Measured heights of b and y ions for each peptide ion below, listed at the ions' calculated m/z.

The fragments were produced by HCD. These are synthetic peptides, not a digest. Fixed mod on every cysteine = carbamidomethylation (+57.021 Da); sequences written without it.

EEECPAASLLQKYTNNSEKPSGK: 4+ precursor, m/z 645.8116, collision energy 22
259.092	3	b2
598.651	8	y16^3
622.330	8	y17^3
645.357	28	y6
678.360	100	y19^3
731.704	14	y20^3
774.718	8	y21^3
1017.037	1	y19^2

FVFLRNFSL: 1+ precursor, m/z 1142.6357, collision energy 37
247.144	100	b2
394.213	51	b3
507.297	6	b4
636.346	11	y5
663.398	25	b5
749.430	14	y6
777.441	8	b6
896.499	18	y7
924.509	3	b7
995.567	3	y8
1011.541	7	b8

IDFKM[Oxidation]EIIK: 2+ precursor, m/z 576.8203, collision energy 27
147.113	21	y1
229.118	14	b2
260.197	9	y2
373.281	2	y3
376.187	2	b3
389.231	3	y6^2
390.683	2	b6^2
462.765	100	y7^2
502.324	2	y4
504.282	2	b4
520.278	44	y8^2
649.359	10	y5
651.317	1	b5
777.454	10	y6
780.360	6	b6
893.444	14	b7
924.522	14	y7
1006.528	10	b8
1039.549	9	y8

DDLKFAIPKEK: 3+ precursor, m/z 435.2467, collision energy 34
147.113	9	y1
231.061	8	b2
251.155	30	y4^2
276.155	24	y2
344.145	6	b3
404.250	19	y3
416.750	2	y7^2
472.240	6	b4
480.797	5	y8^2
501.303	100	y4
614.387	4	y5
619.309	15	b5
685.424	4	y6
690.346	42	b6
803.430	1	b7
832.493	5	y7

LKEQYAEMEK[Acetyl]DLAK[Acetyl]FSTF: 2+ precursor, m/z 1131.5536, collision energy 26
267.134	61	y2
501.234	15	y4
671.340	21	y5
733.388	15	b6
862.430	48	b7
881.440	83	b14^2
954.974	21	b15^2
993.471	54	b8
1122.514	43	b9
1292.619	50	b10
1407.646	25	b11
1520.730	61	b12
1591.767	100	b13
1761.873	63	b14

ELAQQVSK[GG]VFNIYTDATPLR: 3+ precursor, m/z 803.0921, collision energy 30
175.119	15	y1
243.134	16	b2
314.171	12	b3
385.256	15	y3
442.230	6	b4
486.303	20	y4
557.341	18	y5
570.288	10	b5
669.357	14	b6
672.367	29	y6
679.857	5	b11^2
756.389	7	b7
773.415	70	y7
919.494	14	y15^2
936.479	100	y8
983.523	6	y16^2
998.527	6	b8
1049.563	22	y9
1097.595	7	b9
1163.605	24	y10
1310.674	14	y11